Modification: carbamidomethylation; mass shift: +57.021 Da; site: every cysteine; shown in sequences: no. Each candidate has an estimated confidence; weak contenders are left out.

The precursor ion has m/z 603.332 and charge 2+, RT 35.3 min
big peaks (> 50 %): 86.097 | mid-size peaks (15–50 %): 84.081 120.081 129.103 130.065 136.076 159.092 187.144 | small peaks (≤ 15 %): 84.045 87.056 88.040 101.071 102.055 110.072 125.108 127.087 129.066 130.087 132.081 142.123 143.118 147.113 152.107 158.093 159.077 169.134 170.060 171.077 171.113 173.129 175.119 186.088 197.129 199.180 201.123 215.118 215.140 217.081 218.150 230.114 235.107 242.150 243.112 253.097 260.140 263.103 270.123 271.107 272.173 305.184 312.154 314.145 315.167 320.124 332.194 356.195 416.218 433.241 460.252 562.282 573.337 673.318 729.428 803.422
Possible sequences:
* LTDFGVIGANAK (secure)
Chemical formula: C54H88N14O17 | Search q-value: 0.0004
Peak annotations: 86.097 immonium L/I; 120.081 immonium F; 129.103 y1-H2O; 84.081 immonium K-NH3; 187.144 a2; 460.252 y5; 101.071 int. GA-CO; 147.113 y1; 573.337 y6; 215.140 b2; 197.129 b2-H2O; 320.124 int. DFG; 332.194 y3; 312.154 b3-H2O; 130.087 y1-NH3; 218.150 y2; 729.428 y8; 201.123 y2-NH3; 235.107 int. DF-CO; 143.118 int. IG-CO; 242.150 int. IGA; 315.167 y3-NH3; 87.056 immonium N; 217.081 int. TD; 129.066 int. GA; 314.145 int. GANA; 263.103 int. DF; 158.093 int. AN-CO; 171.113 int. IG; 356.195 int. IGAN; 88.040 immonium D; 186.088 int. AN

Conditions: Proteolytic enzyme: trypsin. Acquired with HCD fragmentation.